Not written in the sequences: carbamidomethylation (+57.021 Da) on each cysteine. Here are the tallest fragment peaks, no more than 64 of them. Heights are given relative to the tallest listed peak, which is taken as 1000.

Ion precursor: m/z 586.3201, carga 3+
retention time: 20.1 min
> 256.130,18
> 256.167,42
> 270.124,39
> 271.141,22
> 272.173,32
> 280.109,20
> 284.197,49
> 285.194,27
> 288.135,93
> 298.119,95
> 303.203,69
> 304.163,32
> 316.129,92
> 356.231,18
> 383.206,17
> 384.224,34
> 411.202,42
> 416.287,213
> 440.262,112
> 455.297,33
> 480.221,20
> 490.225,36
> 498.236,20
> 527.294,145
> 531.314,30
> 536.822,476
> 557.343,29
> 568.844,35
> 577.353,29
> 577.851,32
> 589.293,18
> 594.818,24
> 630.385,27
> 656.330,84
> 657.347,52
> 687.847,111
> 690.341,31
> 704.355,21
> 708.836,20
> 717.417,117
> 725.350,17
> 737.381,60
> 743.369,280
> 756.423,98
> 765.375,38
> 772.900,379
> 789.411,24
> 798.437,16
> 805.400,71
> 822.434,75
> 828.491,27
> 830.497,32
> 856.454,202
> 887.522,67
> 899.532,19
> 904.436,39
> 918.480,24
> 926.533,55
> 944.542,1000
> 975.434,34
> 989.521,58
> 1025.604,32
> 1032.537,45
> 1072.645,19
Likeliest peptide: IVAVGEGVKDVTVGEER
Match confidence: near certain, 99%
Modifications: none; Mass error: +1.0 ppm; Explained intensity: 18%; Observed mass: 1755.938 Da; Order taken from the database: G5-E6, G7-V8, G14-E15, E16-R17
Peak annotations:
mz,ion
284.197,b3
304.163,y2
490.225,y4
589.293,y5
594.818,y11++
687.847,y13++
690.341,y6
737.381,y14++
772.900,y15++
789.411,y7
822.434,y16++
904.436,y8
1032.537,y9
Likely also present: VKGGLSVDIGVK [z=2] - b3 285.194, y3 303.203, y4 416.287, b5 455.297, y5 531.314, y6 630.385, y7 717.417, b8 756.423, y8 830.497, y9 887.522, b10 926.533, y10 944.542, b11 1025.604

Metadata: The material is from Myxococcus xanthus DK 1622. Experimental condition: strain: DK1622 background; material: cells. The digestion used trypsin. Mass spectrometer Orbitrap Exploris 480, fragmentation HCD.